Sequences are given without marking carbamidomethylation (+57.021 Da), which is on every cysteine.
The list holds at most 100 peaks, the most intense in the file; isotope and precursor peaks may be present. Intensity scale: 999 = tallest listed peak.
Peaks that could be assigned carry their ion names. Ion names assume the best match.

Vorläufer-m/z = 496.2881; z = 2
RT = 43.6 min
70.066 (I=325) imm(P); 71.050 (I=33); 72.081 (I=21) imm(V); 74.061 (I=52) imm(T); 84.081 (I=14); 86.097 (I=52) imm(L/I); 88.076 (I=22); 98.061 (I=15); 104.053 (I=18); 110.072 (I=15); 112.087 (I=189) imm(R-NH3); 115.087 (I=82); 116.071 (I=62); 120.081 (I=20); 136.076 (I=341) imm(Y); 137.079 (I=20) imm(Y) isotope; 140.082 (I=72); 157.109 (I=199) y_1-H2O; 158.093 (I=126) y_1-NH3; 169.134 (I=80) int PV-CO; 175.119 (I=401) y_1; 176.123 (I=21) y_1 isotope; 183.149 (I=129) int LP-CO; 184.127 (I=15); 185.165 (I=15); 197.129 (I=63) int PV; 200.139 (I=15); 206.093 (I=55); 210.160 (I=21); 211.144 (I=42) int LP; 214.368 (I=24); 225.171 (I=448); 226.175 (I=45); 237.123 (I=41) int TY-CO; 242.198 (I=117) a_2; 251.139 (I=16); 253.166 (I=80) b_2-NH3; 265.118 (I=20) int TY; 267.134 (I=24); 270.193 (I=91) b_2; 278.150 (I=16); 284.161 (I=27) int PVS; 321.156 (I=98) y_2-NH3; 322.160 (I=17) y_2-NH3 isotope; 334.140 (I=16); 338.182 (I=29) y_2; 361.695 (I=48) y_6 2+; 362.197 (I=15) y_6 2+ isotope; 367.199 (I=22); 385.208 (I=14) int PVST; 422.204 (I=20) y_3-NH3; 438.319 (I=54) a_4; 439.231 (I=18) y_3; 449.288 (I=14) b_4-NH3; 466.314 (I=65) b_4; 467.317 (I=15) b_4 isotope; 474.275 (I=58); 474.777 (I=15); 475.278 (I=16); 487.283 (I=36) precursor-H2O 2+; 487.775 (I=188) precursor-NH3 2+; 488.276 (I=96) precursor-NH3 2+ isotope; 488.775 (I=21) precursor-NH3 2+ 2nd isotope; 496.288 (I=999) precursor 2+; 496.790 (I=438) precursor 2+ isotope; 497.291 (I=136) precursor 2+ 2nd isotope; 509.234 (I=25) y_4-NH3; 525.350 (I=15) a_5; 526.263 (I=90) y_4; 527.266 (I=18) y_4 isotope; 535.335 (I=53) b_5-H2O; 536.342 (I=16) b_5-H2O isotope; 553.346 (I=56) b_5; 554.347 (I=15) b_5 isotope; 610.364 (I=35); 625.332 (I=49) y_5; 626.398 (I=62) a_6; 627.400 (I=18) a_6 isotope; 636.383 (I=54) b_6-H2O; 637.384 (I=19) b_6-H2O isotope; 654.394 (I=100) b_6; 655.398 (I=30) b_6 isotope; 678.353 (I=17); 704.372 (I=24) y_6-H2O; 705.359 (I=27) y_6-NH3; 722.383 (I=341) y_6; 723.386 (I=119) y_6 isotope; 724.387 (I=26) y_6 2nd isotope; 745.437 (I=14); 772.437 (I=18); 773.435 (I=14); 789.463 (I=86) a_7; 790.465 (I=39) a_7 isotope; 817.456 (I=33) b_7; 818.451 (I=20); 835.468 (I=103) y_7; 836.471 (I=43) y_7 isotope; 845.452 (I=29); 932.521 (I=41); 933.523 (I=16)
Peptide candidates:
1) RLPVSTYR [0.99]
Modifications: none; Monoisotopic mass: 990.5611 Da; Mass error: +0.6 ppm; Bond coverage: 7 of 7; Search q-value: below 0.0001

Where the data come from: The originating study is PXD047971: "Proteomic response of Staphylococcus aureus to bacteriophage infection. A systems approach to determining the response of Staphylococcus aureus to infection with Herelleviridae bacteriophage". Origin (species): Staphylococcus aureus. Sample conditions: strain: SA191REV (sequence type 239); material: cells; medium: LB. The peptides come from proteins digested with trypsin. Spectra were acquired on Q Exactive HF.